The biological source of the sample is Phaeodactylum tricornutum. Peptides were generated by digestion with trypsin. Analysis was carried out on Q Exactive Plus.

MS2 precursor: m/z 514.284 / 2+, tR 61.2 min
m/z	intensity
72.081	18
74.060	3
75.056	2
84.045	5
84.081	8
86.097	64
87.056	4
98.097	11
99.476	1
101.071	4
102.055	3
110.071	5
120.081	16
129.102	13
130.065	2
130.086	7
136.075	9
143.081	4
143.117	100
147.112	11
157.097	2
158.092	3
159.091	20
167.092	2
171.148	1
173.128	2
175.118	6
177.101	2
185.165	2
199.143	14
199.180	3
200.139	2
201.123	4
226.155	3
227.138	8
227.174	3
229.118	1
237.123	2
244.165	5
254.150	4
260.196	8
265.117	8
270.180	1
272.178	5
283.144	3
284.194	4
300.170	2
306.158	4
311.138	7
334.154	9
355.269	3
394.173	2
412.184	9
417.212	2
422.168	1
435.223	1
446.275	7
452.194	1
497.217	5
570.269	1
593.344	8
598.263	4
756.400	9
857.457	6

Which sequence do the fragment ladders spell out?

The precursor's neutral mass is 1026.553 Da, given m/z 514.284 and charge 2+.

From the C-terminus, the y series, with water plus one proton (19.018) as its origin:
y1 147.112: +128.094 = K
y2 260.196: +113.084 = L/I
y3 446.275: +186.079 = W
y4 593.344: +147.069 = F
y5 756.400: +163.056 = Y
y6 857.457: +101.057 = T
Interval from the last y ion to the full peptide (MH+): 170.10 = L/I with the terminal +57.02

Assigned peptide (cam)-LTYFWIK, theoretical mass 1026.554 Da. Telling L from I takes more than these masses.

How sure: 90%
Ions assigned: 74.06 imm T, 84.08 imm K-17, 86.10 imm L/I, 120.08 imm F, 129.10 y1-18, 130.09 y1-17, 136.08 imm Y, 143.12 a1, 147.11 y1, 159.09 imm W, 237.12 internal-TY-28, 244.17 a2, 254.15 b2-18, 260.20 y2, 265.12 internal-TY, 283.14 internal-YF-28, 300.17 internal-WI, 306.16 internal-FW-28, 311.14 internal-YF, 334.15 internal-FW, 394.17 internal-TYF-18, 412.18 internal-TYF, 417.21 b3-18, 435.22 b3, 446.28 y3, 497.22 internal-YFW, 593.34 y4, 598.26 internal-TYFW, 756.40 y5, 857.46 y6